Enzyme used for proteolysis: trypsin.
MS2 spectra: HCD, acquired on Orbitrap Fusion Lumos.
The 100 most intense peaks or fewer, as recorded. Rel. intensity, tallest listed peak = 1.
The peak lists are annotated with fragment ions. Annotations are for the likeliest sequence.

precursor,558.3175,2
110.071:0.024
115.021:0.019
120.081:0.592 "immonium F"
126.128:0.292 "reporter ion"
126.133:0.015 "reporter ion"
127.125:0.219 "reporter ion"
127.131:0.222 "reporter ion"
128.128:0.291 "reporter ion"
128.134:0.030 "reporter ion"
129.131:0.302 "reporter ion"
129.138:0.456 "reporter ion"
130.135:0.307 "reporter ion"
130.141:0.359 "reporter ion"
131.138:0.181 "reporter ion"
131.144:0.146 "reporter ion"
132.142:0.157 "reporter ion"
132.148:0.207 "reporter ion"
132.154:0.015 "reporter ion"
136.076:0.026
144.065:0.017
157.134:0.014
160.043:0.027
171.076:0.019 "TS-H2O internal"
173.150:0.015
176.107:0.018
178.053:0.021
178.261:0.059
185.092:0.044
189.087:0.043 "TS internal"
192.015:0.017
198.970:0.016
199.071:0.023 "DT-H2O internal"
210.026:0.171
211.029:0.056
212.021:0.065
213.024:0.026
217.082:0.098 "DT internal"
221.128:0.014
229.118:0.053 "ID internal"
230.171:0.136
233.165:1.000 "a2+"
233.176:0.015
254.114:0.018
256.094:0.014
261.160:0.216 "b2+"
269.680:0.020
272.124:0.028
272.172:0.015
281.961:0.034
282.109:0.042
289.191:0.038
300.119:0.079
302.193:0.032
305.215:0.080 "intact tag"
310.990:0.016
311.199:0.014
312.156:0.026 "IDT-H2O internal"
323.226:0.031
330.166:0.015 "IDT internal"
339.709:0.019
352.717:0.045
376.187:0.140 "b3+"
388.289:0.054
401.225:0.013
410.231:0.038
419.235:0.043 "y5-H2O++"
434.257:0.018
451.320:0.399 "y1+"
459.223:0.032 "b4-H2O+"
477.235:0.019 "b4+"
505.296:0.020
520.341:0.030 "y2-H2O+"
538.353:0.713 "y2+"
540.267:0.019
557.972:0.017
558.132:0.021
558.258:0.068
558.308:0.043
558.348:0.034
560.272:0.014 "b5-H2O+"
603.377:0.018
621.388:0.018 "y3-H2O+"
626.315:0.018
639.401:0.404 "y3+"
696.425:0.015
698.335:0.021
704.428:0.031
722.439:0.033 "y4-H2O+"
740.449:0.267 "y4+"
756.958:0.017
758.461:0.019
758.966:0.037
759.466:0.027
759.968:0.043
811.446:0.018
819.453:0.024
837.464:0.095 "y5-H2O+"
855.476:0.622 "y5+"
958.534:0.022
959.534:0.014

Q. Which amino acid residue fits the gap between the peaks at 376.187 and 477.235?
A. The gap is 101.048, which matches threonine (T), residue mass 101.048.

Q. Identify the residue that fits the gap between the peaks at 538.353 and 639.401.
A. Delta = 101.048; match: threonine (T) (residue mass 101.048).

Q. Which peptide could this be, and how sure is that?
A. FIDTTSK[TMTpro]
Assignment confidence: almost certain, 98%